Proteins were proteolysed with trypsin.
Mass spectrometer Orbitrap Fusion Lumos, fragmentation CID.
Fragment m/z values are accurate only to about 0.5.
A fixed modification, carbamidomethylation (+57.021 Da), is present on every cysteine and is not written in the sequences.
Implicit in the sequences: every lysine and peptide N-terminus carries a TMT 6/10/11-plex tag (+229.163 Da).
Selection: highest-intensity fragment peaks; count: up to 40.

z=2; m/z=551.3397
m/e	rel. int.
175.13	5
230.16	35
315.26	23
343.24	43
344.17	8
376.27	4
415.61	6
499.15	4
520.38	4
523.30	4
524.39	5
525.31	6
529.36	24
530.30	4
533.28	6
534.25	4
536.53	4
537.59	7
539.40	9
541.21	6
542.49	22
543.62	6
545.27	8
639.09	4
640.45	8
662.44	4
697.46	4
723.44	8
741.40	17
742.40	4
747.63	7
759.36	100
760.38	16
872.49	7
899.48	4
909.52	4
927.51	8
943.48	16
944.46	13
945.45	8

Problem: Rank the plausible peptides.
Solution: IPVTTWR [strong]; alternatively LPVTTWR [very weak]

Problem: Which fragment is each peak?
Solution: y1 (175.13), y5 (662.44), y6 (759.36), b1 (343.24), b3 (539.40), b4 (640.45), b5 (741.40), b6 (927.51), y4-H2O (545.27), b5-H2O (723.44), b6-H2O (909.52), a1 (315.26), parent-H2O++ (542.49), y6 M+1 (760.38)

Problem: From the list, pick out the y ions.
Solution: y1, y5 and y6.

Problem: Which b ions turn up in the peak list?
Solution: b1, b3, b4, b5 and b6.

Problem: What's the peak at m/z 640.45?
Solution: What appears at m/z 640.45 is b4, namely the first 4 residues (IPVT), charge 1+.

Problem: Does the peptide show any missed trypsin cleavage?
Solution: No missed sites.